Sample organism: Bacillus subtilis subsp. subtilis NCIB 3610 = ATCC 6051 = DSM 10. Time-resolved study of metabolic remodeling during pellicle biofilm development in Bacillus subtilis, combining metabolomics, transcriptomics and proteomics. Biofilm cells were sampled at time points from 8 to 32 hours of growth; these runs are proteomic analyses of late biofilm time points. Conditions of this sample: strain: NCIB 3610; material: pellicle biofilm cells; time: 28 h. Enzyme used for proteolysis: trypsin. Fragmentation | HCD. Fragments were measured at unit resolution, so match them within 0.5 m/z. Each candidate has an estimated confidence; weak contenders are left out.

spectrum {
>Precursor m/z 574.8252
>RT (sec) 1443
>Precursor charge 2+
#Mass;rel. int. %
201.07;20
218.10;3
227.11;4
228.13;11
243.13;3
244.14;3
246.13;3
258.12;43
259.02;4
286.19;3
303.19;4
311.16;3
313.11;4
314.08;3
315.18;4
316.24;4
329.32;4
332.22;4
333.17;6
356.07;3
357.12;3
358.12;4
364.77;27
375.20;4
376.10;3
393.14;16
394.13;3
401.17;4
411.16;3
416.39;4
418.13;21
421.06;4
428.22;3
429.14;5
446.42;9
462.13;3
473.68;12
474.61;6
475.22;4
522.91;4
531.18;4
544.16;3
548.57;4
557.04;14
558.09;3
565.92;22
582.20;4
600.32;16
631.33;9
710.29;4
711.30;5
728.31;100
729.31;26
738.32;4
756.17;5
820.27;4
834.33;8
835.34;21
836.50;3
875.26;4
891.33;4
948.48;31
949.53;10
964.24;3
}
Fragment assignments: y_2 +RK = 303.19, y_3 +I = 416.39, y_5 +SQ = 631.33, y_6 +P = 728.31, y_6++ = 364.77, y_7++ +Y = 446.42, y_8 +G = 948.48, b_2 +SL = 201.07, b_3 +G = 258.12, y_2-NH3 = 286.19, y_6-H2O = 710.29, a_4 = 393.14, prec-H2O++ = 565.92, y_6 isotope = 729.31, y_8 isotope = 949.53
Interpretation: SLGYPSQIRK
Conf.: near certain, 99%
Chemical formula: C51H85N15O15
Calculated monoisotopic mass: 1147.6350 Da
Precursor error: +0.8 ppm
Bond coverage: 6 of 9
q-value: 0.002
Organism: Bacillus subtilis
Order taken from the database: S1-L2, S6-Q7, R9-K10